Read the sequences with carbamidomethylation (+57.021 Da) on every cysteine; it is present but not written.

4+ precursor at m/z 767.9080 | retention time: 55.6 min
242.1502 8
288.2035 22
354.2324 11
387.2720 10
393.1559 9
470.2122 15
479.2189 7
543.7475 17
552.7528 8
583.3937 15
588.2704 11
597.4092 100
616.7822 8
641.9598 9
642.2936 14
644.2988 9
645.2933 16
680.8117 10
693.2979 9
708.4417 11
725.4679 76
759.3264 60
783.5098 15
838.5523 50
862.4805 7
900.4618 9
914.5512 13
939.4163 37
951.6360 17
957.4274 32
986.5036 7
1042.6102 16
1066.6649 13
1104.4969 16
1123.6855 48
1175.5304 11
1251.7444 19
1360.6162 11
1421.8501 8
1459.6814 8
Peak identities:
m/z 288.2035: y2 +IR
m/z 387.2720: y3 +V
m/z 597.4092: y5 +PL
m/z 725.4679: y6 +Q
m/z 838.5523: y7 +I
m/z 951.6360: y8 +L
m/z 1066.6649: y9 +D
m/z 1123.6855: y10 +G
m/z 1251.7444: y11 +Q
m/z 1421.8501: y13 +GL
m/z 644.2988: b6
m/z 759.3264: b7 +D
m/z 957.4274: b9 +PT
m/z 479.2189: b9^2
m/z 1104.4969: b10 +F
m/z 552.7528: b10^2
m/z 1175.5304: b11 +A
m/z 588.2704: b11^2
m/z 616.7822: b12^2 +G
m/z 645.2933: b13^2 +G
m/z 1360.6162: b14 +A
m/z 680.8117: b14^2
m/z 1459.6814: b15 +V
m/z 708.4417: y6-NH3
m/z 939.4163: b9-H2O
m/z 470.2122: b9-H2O^2
m/z 543.7475: b10-H2O^2
m/z 242.1502: internal-LQ
Potential peptides:
  AARESEDPTFAGGAVSTGLQGDLIQPLVIR (very high)
Monoisotopic mass: 3067.5938 Da | Precursor mass error: +3.0 ppm | Intensity explained: 83% | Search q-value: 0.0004

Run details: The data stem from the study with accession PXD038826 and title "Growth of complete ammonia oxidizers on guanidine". Derived from Candidatus Nitrospira inopinata. Proteomics of the comammox bacterium Nitrospira inopinata grown on guanidine or ammonium as sole substrate. The design compares protein expression between the two substrate treatments, with replicate cultures. Protease: trypsin. Spectra from Q Exactive HF, fragmentation method HCD.